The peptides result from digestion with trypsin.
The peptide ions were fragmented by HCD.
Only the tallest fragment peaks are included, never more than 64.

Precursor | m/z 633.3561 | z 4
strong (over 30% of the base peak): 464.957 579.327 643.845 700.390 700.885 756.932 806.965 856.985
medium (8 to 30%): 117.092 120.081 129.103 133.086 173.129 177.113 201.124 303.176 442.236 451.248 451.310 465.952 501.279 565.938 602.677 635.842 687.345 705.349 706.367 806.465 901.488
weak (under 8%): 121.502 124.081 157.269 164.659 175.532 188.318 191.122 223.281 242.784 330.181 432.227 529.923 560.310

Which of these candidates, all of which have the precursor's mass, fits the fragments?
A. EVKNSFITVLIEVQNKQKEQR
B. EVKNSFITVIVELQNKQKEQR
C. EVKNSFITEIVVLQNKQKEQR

A, that is, EVKNSFITVLIEVQNKQKEQR. b and y ion matches: 10 for A, 8 for B and 7 for C.

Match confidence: confident, 99%
Fragment assignments:
303.176 → y2
432.227 → y3
560.310 → y4
579.327 → y9^2
643.845 → y10^2
700.390 → y11^2
756.932 → y12^2
806.465 → y13^2
856.985 → y14^2
705.349 → b6
687.345 → b6-H2O
901.488 → b8-H2O
451.248 → b8-H2O^2
501.279 → b9-NH3^2
201.124 → a2
120.081 → imm F
806.965 → y13^2+i